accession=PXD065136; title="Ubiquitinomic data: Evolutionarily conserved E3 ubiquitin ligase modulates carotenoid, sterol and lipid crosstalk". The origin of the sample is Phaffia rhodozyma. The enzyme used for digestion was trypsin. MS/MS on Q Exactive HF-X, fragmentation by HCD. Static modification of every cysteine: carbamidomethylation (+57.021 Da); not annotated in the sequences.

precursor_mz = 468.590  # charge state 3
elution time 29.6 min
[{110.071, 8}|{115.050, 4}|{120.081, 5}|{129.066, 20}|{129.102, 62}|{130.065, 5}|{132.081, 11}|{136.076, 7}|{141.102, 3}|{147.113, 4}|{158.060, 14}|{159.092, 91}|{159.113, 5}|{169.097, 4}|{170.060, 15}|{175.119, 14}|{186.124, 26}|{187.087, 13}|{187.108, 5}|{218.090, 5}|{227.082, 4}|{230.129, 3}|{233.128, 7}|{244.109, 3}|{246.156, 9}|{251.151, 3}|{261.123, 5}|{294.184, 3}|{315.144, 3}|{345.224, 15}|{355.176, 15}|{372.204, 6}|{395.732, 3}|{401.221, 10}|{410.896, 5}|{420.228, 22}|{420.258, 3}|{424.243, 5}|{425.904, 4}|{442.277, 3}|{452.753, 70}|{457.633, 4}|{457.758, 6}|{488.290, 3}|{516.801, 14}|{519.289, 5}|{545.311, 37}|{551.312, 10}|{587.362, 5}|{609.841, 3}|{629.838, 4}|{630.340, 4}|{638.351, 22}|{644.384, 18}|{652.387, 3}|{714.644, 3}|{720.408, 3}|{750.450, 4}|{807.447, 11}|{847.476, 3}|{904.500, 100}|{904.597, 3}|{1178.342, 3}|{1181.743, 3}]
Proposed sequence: GAWGKPYGK(gg)VAR - confident, 99%
Modified residues: a diglycine remnant of ubiquitin on K9
Calculated mass: 1402.7470 Da
Protein match: 60s ribosomal protein l10 (A0A0F7SYR7)
Position in protein: 117-128
Measured neutral mass: 1402.748 Da
Residues the ladder does not order: G1-A2
Fragment ions: 175.119 is y1 +R | 246.156 is y2 +A | 345.224 is y3 +V | 587.362 is y4 +K(gg) | 294.184 is y4²⁺ | 644.384 is y5 +G | 807.447 is y6 +Y | 904.500 is y7 +P | 452.753 is y7²⁺ | 516.801 is y8²⁺ +K | 545.311 is y9²⁺ +G | 638.351 is y10²⁺ +W | 425.904 is y10³⁺ | 129.066 is b2 +GA | 315.144 is b3 +W | 629.838 is y10-NH3²⁺ | 186.124 is internal-GK | 233.128 is internal-PY-CO | 244.109 is internal-WG | 261.123 is internal-PY | 372.204 is internal-WGK | 136.076 is immonium Y | 159.092 is immonium W | 630.340 is y10-NH3²⁺ isotope